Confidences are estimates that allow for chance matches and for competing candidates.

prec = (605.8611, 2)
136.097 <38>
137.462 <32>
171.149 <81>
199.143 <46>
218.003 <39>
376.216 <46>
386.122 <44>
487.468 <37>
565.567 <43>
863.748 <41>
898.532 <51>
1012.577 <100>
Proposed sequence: VVNPVQVVTQK
Certainty: 90%
Alternative assignments: nothing close
Elemental formula: C54H95N15O16
Explained intensity: 54%
Bond coverage: 3 of 10
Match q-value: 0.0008
Taxon: Eubacterium maltosivorans
Neutral mass: 1209.708 Da
Identified fragments: 376.216 [y3], 898.532 [y8], 1012.577 [y9], 199.143 [b2], 171.149 [a2]

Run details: The sample was obtained from Eubacterium maltosivorans. Conditions of this sample: material: cells; medium: basal medium with 2.5 g/L peptone and 2.5 g/L yeast extract; treatment: choline; dose: 20 mM; time: late exponential phase. Proteins were digested with trypsin. Fragmentation: HCD; instrument: Orbitrap Exploris 480.